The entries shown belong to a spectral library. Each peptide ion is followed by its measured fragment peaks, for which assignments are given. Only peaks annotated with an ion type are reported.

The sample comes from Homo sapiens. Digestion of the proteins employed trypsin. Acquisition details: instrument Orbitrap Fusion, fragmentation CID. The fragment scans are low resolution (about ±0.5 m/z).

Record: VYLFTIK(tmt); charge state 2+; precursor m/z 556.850
235.17|0.094 a2
263.11|0.191 b2
376.32|1.000 y1
377.30|0.200 y1 iso1
416.97|0.160 y5-H2O²⁺
425.94|0.159 y5²⁺
489.42|0.348 y2
490.38|0.083 y2 iso1
495.36|0.083 a4
523.35|0.224 b4
548.06|0.544 p-H2O²⁺
572.48|0.046 y3-H2O
590.42|0.448 y3
591.38|0.159 y3 iso1
596.33|0.030 a5
606.37|0.128 b5-H2O
607.38|0.059 b5-H2O iso1
624.38|0.140 b5
625.45|0.071 b5 iso1
719.43|0.292 b6-H2O
737.50|0.700 y4
738.50|0.363 y4 iso1
850.60|0.176 y5
Est. probability: 99%

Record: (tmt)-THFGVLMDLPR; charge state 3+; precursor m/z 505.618
308.24|0.083 b3²⁺
336.79|0.475 b4²⁺
385.41|0.277 y3
386.39|1.000 b5²⁺
442.75|0.611 b6²⁺
468.32|0.248 b2
469.39|0.085 b2 iso1
500.29|0.182 y4
565.72|0.251 b8²⁺
622.38|0.061 b9²⁺
631.36|0.587 y5
632.35|0.209 y5 iso1
672.41|0.054 b4
744.52|0.375 y6
745.52|0.119 y6 iso1
771.44|0.079 b5
772.43|0.040 b5 iso1
843.53|0.060 y7
844.50|0.036 y7 iso1
900.57|0.098 y8
Est. probability: 99%

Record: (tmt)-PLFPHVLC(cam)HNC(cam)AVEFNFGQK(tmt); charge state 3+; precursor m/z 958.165
561.39|0.347 y3
587.39|0.378 b3
597.67|0.238 b8²⁺
708.54|0.341 y4
709.49|0.162 y4 iso1
723.08|0.305 b10²⁺
803.18|0.572 b11²⁺
822.54|0.302 y5
823.45|0.171 y5 iso1
838.71|0.374 b12²⁺
840.71|0.341 y12²⁺
879.02|0.293 b13-H2O²⁺
888.20|1.000 b13²⁺
902.62|0.213 b6-H2O
911.59|0.263 y13-H2O²⁺
920.70|0.252 b6 or y13²⁺
969.60|0.294 y6
1026.52|0.421 y15²⁺
1033.59|0.173 b7
1083.27|0.488 b16²⁺
1098.65|0.668 y7
1099.68|0.182 y7 iso1
1143.97|0.365 y17²⁺
1197.72|0.381 y8
1198.74|0.236 y8 iso1
1249.34|0.268 b19²⁺
1268.83|0.196 y9
Est. probability: 99%

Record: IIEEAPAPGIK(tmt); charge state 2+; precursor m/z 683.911
376.32|0.084 y1
485.22|0.051 b4
528.34|0.082 a5 or y3-H2O
538.31|0.055 b5-H2O
556.24|0.445 b5
557.26|0.117 b5 iso1
643.46|0.360 y4
644.48|0.107 y4 iso1
674.99|0.189 p-H2O²⁺
724.42|0.167 b7
725.34|0.067 b7 iso1
811.51|1.000 y6
812.49|0.390 y6 iso1
882.62|0.058 y7
991.55|0.078 b10
992.57|0.049 b10 iso1
1011.58|0.026 y8
Est. probability: 99%